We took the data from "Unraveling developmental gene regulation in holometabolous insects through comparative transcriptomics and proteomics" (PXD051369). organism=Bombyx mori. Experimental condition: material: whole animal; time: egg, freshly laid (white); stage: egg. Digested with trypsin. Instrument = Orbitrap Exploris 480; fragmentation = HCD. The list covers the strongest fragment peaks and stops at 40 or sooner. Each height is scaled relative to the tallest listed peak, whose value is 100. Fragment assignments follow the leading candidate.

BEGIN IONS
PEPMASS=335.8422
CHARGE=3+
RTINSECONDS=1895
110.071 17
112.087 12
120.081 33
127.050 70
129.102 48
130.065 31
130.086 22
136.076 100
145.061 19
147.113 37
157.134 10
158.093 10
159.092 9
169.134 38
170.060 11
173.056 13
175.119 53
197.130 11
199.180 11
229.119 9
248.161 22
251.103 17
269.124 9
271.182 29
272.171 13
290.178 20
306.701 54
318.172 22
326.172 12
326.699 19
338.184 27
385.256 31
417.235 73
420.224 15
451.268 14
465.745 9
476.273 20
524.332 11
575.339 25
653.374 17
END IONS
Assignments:
112.087: immonium R-NH3
136.076: immonium Y
145.061: a2
158.093: y1-NH3
173.056: b2
175.119: y1
271.182: y4++
326.699: y5-H2O++
385.256: y3
417.235: y6++
465.745: y7-H2O++
524.332: y4-NH3
653.374: y5-NH3
Peptide call: GDYERPLR
Confidence in the match: 99%
Chemical formula: C43H68N14O14 | Precursor mass error: +0.8 ppm | Matched intensity: 39% | Cleavages seen: 4 of 7 | Protein match: Translin (Q2F5K2) | Species: Bombyx mori | Residues whose order the peaks leave open: G1-D2, Y3-E4, P6-L7